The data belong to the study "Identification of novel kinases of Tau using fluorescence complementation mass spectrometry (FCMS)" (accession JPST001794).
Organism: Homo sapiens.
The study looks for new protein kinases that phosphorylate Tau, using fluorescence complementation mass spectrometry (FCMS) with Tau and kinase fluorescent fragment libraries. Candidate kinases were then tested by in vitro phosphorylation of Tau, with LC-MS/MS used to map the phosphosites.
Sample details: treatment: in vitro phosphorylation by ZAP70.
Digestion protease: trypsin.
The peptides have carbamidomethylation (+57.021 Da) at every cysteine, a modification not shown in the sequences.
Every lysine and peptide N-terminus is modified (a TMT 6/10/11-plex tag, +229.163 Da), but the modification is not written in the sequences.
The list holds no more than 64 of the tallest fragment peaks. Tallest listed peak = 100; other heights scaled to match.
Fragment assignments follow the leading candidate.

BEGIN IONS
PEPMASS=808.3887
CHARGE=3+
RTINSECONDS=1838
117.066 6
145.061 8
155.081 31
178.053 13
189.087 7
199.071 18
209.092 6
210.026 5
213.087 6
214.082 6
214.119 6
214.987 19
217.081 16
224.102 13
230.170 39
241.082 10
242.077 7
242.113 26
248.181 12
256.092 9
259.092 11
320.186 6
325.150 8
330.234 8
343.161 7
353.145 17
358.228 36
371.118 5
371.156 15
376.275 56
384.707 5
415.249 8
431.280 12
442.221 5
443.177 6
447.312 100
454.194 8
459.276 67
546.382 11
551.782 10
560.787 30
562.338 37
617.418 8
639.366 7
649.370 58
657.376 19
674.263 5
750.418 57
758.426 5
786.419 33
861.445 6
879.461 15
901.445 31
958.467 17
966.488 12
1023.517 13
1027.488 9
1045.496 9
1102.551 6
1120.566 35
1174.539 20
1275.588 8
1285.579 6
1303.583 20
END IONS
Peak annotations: 376.275 y1, 447.312 y2, 562.338 y3, 649.370 y4, 750.418 y5, 879.461 y6, 966.488 y7, 1023.517 y8, 1120.566 y9, 560.787 y9^2+, 358.228 b1, 459.276 b2, 657.376 b4, 786.419 b5, 901.445 b6, 958.467 b7, 1045.496 b8, 1174.539 b9, 1303.583 b10, 861.445 y6-H2O, 1102.551 y9-H2O, 551.782 y9-H2O^2+, 639.366 b4-H2O, 1027.488 b8-H2O, 1285.579 b10-H2O, 330.234 a1, 431.280 a2, 758.426 a5, 1275.588 a10, 117.066 int. GS-CO, 145.061 int. GS, 155.081 int. PG, 189.087 int. TS, 199.071 int. SE-H2O, 217.081 int. SE, 224.102 int. PGS-H2O, 241.082 int. EE-H2O, 242.113 int. PGS, 259.092 int. EE, 371.156 int. EPGS, 443.177 int. PTED, 230.170 tag ion
Leading candidate: QTPTEDGSEEPGSETSDAK (confidence 99%)
Modifications: only the fixed ones | Calculated monoisotopic mass: 2422.1389 Da | Backbone bonds with an ion: 17 of 18 | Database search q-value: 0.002 | Protein match: Microtubule-associated protein tau (MAPT, P10636) | Position in protein: 49-67 | Species: Homo sapiens